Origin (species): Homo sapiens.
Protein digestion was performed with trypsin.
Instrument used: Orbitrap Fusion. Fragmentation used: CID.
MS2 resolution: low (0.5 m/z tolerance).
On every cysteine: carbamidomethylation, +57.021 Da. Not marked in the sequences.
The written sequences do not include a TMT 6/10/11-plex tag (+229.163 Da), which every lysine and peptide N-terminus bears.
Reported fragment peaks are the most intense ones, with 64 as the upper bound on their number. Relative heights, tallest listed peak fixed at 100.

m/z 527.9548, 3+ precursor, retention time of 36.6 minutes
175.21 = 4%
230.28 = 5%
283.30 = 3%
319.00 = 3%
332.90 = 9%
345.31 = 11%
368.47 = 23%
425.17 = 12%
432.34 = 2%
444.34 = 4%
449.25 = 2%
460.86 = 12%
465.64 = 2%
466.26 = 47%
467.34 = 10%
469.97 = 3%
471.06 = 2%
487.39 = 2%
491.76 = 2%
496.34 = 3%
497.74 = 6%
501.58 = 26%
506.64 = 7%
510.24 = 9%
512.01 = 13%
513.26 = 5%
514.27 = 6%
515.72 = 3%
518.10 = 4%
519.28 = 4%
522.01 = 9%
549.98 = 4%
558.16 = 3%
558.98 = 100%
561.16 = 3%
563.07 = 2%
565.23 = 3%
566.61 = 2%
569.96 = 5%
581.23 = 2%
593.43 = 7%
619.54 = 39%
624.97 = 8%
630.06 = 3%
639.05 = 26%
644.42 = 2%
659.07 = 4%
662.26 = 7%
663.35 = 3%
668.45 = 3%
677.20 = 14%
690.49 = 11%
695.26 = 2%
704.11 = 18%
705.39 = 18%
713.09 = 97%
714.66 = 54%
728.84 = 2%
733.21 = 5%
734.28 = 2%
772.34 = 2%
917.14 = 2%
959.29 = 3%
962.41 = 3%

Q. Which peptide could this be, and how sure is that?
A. DVSLKDCMR (99%)

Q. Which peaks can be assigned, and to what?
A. 558.98: b6++, 466.26: y3, 619.54: y8++, 639.05: b7++, 501.58: b5++, 460.86: y5-H2O++, 345.31: b1, 467.34: y3 isotope, 522.01: precursor-H2O+++, 513.26: b3-H2O, 569.96: y7++, 444.34: b2, 175.21: y1, 469.97: y5++, 581.23: y4, 644.42: b4